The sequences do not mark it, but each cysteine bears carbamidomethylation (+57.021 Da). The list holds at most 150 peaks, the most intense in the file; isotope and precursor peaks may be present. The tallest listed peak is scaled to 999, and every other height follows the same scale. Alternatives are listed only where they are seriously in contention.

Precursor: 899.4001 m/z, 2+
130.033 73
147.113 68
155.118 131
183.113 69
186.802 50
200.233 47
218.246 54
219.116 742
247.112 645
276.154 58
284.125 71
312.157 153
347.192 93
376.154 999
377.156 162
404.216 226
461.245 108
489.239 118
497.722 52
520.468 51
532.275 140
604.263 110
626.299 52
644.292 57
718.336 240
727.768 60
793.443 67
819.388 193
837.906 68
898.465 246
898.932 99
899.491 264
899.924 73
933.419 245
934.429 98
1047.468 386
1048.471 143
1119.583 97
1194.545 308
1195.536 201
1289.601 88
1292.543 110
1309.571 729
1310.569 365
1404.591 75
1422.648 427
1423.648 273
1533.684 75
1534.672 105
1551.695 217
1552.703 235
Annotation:
y1+ 147.113
b2-CH4SO+ 183.113
a2+ 219.116
b2+ 247.112
y2+ 276.154
b3-CH4SO+ 312.157
y3+ 347.192
b3+ 376.154
b3+ M+1 377.156
y4+ 404.216
a4+ 461.245
b4+ 489.239
y5+ 532.275
b5+ 604.263
y6-NH3+ 644.292
y7+ 718.336
y8+ 819.388
y9+ 933.419
y9+ M+1 934.429
y10+ 1047.468
y10+ M+1 1048.471
y11+ 1194.545
y12-NH3+ 1292.543
y12+ 1309.571
y12+ M+1 1310.569
y13+ 1422.648
y13+ M+1 1423.648
y14-H2O+ 1533.684
y14-NH3+ 1534.672
y14+ 1551.695
y14+ M+1 1552.703
Sequences that fit:
1) M[+15.9949]VEIDFNNTGEQGAEK | 0.99
Modified residues: oxidation on M1; Intensity explained: 80%; Bonds covered: 13 of 15; Protein's organism: Saccharomyces cerevisiae; Precursor neutral mass: 1796.786 Da

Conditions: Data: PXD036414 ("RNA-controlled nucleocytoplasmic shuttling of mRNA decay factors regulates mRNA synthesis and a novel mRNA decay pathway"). The sample was obtained from Saccharomyces cerevisiae. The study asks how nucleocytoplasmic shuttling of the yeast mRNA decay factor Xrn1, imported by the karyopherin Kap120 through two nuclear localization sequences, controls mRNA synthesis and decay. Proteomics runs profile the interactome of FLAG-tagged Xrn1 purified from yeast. The sample was digested using trypsin. Precursors were fragmented using HCD; instrument: Q Exactive.